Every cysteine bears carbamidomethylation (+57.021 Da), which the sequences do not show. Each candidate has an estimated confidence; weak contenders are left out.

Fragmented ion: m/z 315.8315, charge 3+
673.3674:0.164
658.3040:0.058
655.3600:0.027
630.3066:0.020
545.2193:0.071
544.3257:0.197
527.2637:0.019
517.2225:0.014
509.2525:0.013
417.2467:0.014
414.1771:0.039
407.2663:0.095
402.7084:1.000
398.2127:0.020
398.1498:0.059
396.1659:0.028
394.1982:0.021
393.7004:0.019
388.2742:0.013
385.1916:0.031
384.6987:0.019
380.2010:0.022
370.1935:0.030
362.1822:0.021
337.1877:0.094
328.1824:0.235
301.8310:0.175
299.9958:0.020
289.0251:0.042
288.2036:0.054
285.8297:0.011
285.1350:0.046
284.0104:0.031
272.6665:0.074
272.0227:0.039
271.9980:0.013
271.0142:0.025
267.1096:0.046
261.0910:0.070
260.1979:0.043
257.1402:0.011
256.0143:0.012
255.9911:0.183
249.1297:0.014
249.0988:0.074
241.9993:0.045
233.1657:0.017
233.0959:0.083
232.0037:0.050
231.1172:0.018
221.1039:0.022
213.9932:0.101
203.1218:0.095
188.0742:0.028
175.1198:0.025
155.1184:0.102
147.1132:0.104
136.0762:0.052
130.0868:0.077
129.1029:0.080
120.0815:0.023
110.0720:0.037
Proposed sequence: [Acetyl]-VMEHFIK
Reliability: 90%
Close rivals: -
Mass error: -6.7 ppm
Explained intensity: 66%
Protein match: Endoplasmic reticulum chaperone BiP (HSPA5, P11021)
Position in protein: 262-268
Order not fixed by the main ion series: none
Assigned peaks:
Imm-H: 110.07
Imm-F: 120.08
y(1)-18: 129.10
y(1)-17: 130.09
y(1): 147.11
internal-ME-28: 233.10
internal-EH-18: 249.10
internal-HF-28: 257.14
y(2): 260.20
internal-ME: 261.09
internal-EH: 267.11
y(4)^2: 272.67
internal-HF: 285.14
y(5)-18^2: 328.18
y(5)^2: 337.19
y(6)-18^2: 393.70
y(6)-17^2: 394.20
internal-EHF-18: 396.17
internal-MEH: 398.15
y(6)^2: 402.71
y(3): 407.27
internal-EHF: 414.18
internal-EHFI: 527.26
y(4): 544.33
internal-MEHF: 545.22
y(5)-18: 655.36
y(5): 673.37

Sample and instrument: Material from Homo sapiens was analysed. For digestion, trypsin was used. Dissociation method: HCD.